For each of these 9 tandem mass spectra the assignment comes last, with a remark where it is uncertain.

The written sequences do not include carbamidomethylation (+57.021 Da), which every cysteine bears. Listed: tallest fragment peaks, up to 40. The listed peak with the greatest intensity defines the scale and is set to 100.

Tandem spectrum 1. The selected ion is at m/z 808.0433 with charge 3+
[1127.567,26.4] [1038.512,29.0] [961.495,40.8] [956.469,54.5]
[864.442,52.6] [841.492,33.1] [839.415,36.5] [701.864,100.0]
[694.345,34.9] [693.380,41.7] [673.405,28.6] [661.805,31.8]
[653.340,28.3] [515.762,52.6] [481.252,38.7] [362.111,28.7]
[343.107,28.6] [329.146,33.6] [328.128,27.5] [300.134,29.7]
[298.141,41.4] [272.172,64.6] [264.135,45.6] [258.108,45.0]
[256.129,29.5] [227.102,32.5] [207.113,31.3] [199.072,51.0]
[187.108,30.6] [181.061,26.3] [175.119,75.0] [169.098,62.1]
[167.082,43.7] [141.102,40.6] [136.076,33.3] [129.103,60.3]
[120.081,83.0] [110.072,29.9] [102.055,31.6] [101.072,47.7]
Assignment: AGEALQQVTSDPPS(ph)PPGMGSFLR
Posterior probability: 90%
Assignments: a2 (101.072), imm. E (102.055), imm. F (120.081), y1 (175.119), b3 (258.108), b4 (329.146), int PPS(ph) (362.111), y9^2+ (481.252), y10-98^2+ (515.762), y12^2+ (661.805), y8 (864.442), y9 (961.495), y11-98 (1127.567)

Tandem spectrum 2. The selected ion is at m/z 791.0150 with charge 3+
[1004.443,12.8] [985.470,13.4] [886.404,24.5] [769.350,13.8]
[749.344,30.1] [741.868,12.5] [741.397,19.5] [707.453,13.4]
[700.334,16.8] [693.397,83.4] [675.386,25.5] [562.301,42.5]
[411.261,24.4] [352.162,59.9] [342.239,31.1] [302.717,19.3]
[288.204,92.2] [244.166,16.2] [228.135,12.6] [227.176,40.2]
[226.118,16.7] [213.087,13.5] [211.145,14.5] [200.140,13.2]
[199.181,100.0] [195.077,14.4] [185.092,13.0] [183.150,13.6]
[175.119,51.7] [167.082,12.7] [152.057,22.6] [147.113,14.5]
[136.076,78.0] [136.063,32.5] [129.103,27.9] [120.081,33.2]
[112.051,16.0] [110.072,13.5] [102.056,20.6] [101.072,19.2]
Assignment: LIETSSSSS(ph)PTSEVHSSGDDLR
Posterior probability: 35%
Lower-ranked matches: LIETS(ph)SSSSPTSEVHSSGDDLR 15%; LIETSS(ph)SSSPTSEVHSSGDDLR 10%; LIET(ph)SSSSSPTSEVHSSGDDLR 10%
Assignments (top candidate): imm. E (102.056), imm. H (110.072), y1 (175.119), a2 (199.181), b2 (227.176), y2 (288.204), y13^2+ (700.334), y7 (749.344), y8 (886.404), y9 (985.470)

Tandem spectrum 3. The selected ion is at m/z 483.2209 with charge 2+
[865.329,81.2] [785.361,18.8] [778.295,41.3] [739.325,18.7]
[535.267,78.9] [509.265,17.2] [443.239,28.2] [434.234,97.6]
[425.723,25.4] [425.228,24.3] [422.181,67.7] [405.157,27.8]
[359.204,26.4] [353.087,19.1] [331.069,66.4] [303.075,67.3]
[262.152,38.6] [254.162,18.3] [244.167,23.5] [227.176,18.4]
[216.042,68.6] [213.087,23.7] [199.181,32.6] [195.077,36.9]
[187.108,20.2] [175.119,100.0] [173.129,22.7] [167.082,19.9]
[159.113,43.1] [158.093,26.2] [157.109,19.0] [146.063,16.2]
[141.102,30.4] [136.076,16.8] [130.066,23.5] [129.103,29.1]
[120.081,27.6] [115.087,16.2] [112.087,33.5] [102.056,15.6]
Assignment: RPWS(ph)PSR
Posterior probability: 98%
Assignments: imm. R-17 (112.087), y1-18 (157.109), y1-17 (158.093), y1 (175.119), b2 (254.162), y2 (262.152), y3 (359.204), precursor-98^2+ (434.234), b4-98 (509.265)

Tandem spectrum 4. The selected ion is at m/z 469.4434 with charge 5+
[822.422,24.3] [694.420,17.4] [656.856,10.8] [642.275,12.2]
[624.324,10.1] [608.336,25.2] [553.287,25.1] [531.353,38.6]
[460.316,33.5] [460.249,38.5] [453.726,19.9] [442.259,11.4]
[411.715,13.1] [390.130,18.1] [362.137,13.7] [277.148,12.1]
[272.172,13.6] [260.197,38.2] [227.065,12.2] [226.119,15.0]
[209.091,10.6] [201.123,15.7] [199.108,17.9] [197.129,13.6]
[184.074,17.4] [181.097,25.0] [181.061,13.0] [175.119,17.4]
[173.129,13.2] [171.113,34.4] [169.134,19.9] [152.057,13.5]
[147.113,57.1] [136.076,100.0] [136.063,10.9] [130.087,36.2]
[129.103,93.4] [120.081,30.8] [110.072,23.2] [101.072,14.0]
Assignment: TPPVVAST(ph)PTPPPAKPTAPSHGR
Posterior probability: 35%
Lower-ranked matches: TPPVVASTPT(ph)PPPAKPTAPSHGR 25%; TPPVVAS(ph)TPTPPPAKPTAPSHGR 15%; T(ph)PPVVASTPTPPPAKPTAPSHGR 10%
Assignments (top candidate): imm. H (110.072), a2 (171.113), y1 (175.119), b2-18 (181.097), b2 (199.108), y5^2+ (277.148), y8^2+ (411.715), y5 (553.287), y12^2+ (608.336), y6 (624.324), y13^2+ (656.856), y8 (822.422)

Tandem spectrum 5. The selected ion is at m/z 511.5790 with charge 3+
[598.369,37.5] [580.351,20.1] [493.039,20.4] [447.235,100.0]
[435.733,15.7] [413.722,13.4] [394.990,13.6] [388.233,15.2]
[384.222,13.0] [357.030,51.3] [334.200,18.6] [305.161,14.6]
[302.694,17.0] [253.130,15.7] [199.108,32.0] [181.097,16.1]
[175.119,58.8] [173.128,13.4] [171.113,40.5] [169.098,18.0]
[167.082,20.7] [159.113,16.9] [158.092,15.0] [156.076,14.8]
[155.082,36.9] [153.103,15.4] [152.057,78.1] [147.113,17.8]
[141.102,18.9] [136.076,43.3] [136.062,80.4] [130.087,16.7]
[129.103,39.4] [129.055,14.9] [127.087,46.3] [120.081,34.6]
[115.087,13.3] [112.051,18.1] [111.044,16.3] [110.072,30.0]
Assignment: TTPILT(ph)PT(ph)PIYR
Posterior probability: 20%
Lower-ranked matches: TT(ph)PILT(ph)PTPIYR 15%; TT(ph)PILTPT(ph)PIYR 5%
Assignments (top candidate): imm. Y (136.076), y1-17 (158.092), y1 (175.119)

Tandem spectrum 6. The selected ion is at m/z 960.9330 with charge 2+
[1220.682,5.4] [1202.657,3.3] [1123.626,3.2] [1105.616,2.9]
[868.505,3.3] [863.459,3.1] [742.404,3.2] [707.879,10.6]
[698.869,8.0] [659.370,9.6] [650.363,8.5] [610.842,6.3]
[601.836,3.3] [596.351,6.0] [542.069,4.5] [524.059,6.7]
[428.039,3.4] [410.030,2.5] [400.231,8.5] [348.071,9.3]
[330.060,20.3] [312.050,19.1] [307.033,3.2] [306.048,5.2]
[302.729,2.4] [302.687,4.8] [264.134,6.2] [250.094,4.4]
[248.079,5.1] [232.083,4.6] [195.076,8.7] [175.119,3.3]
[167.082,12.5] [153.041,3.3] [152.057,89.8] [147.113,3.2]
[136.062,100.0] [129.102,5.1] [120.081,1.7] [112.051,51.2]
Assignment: S(ph)TAPS(ph)PPPSAGSKPVPQR
Posterior probability: 75%
Lower-ranked matches: ST(ph)APS(ph)PPPSAGSKPVPQR 10%
Assignments (top candidate): y1 (175.119), y3 (400.231), y5 (596.351), y12-18^2+ (601.836), y12^2+ (610.842), y13-18^2+ (650.363), y13^2+ (659.370), y15-98^2+ (742.404), y8 (868.505), y11-18 (1105.616), y11 (1123.626), y12-18 (1202.657), y12 (1220.682)

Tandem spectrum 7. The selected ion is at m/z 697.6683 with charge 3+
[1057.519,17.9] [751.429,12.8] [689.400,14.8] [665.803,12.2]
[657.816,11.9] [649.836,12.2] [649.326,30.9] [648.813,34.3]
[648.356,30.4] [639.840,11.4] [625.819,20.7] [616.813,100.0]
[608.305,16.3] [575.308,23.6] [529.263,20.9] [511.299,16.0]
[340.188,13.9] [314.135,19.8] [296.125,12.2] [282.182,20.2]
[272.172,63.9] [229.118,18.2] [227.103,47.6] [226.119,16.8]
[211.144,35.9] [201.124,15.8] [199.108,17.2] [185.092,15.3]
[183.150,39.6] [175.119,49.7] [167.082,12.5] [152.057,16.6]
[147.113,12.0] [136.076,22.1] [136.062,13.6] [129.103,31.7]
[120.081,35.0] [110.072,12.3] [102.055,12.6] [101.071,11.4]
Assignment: LDSPEIPIAPQQEPHS(ph)PR
Posterior probability: 90%
Assignments: imm. Q (101.071), imm. E (102.055), imm. H (110.072), y1 (175.119), a2 (201.124), b2 (229.118), y2 (272.172), int PIA (282.182), int SPE-18 (296.125), int SPE (314.135), int PEI (340.188), y9-98^2+ (529.263), y5-98 (575.308), y9-98 (1057.519)

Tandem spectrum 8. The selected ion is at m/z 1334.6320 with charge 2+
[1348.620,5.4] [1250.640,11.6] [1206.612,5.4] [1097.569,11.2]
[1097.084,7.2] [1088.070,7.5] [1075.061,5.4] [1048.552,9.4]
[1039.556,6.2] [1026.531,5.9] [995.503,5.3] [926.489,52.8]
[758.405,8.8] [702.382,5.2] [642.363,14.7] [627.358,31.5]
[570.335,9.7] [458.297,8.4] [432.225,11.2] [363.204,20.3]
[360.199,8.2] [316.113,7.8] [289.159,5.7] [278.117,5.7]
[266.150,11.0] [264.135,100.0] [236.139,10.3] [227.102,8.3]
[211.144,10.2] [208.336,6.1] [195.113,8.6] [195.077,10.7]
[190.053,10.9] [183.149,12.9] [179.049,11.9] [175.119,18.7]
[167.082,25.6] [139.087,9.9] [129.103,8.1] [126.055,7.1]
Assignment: LPS(ph)PPPAPEIQIGPTS(ph)PAMGPIANR
Posterior probability: 98%
Assignments: y1 (175.119), a2 (183.149), b2 (211.144), int PPA (266.150), y2 (289.159), y3 (360.199), int PPPA (363.204), y5 (570.335), y6 (627.358), b7-98 (642.363), y7 (758.405), y9 (926.489), y10-98 (995.503), y21-98^2+ (1048.552), y22-98^2+ (1097.084), y13-98 (1250.640), y13 (1348.620)

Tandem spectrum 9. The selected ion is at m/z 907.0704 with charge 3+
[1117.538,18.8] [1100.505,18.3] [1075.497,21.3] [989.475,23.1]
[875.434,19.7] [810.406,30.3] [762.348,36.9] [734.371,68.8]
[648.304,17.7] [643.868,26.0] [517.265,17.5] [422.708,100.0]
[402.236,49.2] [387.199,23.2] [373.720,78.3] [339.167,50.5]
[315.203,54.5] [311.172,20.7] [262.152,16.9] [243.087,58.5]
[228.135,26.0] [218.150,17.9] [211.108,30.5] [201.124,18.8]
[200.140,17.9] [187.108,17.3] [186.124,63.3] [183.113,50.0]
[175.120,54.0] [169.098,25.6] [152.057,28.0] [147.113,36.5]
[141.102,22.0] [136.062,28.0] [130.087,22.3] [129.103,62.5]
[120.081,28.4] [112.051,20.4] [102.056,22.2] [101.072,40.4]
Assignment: (ac)-S(ph)VQTS(ph)PSKQVTSGIQNLNMDSPAK
Posterior probability: 55%
Lower-ranked matches: (ac)-S(ph)VQTSPSKQVTS(ph)GIQNLNMDSPAK 10%; (ac)-S(ph)VQTSPS(ph)KQVTSGIQNLNMDSPAK 10%; (ac)-S(ph)VQTSPSKQVT(ph)SGIQNLNMDSPAK 10%
Assignments (top candidate): imm. Q (101.072), y1-18 (129.103), y1-17 (130.087), y1 (147.113), y2-18 (200.140), y2-17 (201.124), b2-98 (211.108), y2 (218.150), y3 (315.203), b3-98 (339.167), y4 (402.236), y5 (517.265), y6 (648.304), y7 (762.348), y8 (875.434), y9 (989.475), y10-17 (1100.505), y10 (1117.538)

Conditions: Sample source (organism): Neurospora crassa. Cleaved with trypsin. Instrument for these spectra: Q Exactive.